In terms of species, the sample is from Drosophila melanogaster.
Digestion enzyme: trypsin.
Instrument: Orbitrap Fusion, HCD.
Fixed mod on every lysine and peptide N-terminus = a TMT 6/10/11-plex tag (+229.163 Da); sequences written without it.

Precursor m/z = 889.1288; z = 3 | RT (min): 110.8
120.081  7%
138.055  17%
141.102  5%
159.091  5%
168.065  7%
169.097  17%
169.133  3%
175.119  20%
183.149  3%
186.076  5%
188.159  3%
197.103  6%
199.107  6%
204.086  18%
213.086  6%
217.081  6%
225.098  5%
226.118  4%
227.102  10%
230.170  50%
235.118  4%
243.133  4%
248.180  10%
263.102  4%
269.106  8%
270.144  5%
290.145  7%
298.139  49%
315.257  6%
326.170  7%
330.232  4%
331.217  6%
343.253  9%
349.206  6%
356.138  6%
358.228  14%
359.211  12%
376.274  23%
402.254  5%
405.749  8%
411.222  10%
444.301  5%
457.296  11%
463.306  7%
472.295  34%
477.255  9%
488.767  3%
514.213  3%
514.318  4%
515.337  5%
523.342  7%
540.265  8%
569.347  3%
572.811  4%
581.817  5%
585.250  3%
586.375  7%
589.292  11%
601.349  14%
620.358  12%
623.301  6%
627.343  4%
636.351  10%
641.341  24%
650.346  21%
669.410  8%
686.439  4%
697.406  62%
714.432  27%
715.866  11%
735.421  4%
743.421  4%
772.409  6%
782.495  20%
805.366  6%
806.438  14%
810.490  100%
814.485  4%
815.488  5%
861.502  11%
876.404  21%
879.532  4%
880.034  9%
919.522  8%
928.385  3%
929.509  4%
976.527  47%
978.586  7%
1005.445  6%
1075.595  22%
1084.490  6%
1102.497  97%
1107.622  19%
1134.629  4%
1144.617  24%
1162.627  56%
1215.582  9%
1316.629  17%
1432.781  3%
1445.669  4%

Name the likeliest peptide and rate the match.
  ELPQLPAELETIPEASEAVEDR (0.99)

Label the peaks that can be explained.
y1 = 175.12; intact tag = 230.17; y2 = 290.15; internal PAE = 298.14; a1 = 331.22; b1 = 359.21; internal LPAE = 411.22; a2 = 444.30; b2 = 472.30; internal PEASE = 514.21; internal PAELE = 540.27; b3 = 569.35; internal PEASEA = 585.25; y5 = 589.29; a4 = 669.41; b4 = 697.41; a5 = 782.50; y7 = 805.37; b5 = 810.49; y8 = 876.40; b7 = 978.59; y9 = 1005.45; y10-H2O = 1084.49; y10 = 1102.50; b8 = 1107.62; y11 = 1215.58; y12 = 1316.63; b11-H2O = 1432.78; y13 = 1445.67

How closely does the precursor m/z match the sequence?
Error in ppm: -1.9 (calculated m/z 889.1305).